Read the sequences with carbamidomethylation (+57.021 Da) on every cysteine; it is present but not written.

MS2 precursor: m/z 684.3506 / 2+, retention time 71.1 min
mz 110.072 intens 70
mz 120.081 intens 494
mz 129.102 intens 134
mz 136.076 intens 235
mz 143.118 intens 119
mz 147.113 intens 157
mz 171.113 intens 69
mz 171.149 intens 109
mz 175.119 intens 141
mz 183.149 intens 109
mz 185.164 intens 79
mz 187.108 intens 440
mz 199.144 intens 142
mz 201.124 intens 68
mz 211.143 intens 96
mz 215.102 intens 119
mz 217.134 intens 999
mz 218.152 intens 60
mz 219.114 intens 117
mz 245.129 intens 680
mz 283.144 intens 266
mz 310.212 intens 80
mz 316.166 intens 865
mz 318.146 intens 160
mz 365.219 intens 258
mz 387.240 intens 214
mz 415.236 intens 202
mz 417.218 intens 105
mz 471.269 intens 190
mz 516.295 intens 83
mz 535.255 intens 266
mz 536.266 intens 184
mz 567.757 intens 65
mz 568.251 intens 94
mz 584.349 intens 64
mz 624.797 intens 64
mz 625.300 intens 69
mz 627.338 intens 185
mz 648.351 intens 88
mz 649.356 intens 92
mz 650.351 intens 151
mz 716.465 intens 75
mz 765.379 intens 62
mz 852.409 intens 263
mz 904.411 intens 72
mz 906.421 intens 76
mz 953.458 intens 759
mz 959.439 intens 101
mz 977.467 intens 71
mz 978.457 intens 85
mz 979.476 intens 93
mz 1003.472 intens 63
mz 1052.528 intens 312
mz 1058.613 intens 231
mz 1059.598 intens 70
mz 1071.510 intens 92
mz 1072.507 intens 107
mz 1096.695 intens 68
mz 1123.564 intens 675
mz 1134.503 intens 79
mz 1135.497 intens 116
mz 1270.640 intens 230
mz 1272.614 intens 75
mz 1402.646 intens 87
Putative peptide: PFAVTSDDAVFAK (prob. 0.90)
PTMs: none
Formula: C63H94N14O20
Error: +7.1 ppm
Matched intensity: 58%
Cleavages seen: 11 of 12
Specificity: one end was not made by the enzyme
Order not fixed by the main ion series: D8-A9
Peak identities: 147.113 (y1) | 218.152 (y2) | 365.219 (y3) | 650.351 (y6) | 765.379 (y7) | 852.409 (y8) | 953.458 (y9) | 1052.528 (y10) | 1123.564 (y11) | 1270.640 (y12) | 245.129 (b2) | 316.166 (b3) | 415.236 (b4) | 904.411 (b9) | 1003.472 (b10) | 129.102 (y1-H2O) | 201.124 (y2-NH3) | 217.134 (a2) | 387.240 (a4) | 143.118 (int. AV-CO) | 171.113 (int. AV) | 219.114 (int. FA) | 120.081 (imm(F))

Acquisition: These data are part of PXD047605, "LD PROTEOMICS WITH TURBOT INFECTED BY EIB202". Biological source: Scophthalmus maximus. Recorded for this sample: material: liver lipid droplets; time: 48 hours post-injection; treatment: PBS injection (control). Protease: trypsin. Fragmentation by HCD; spectra measured on Q Exactive HF.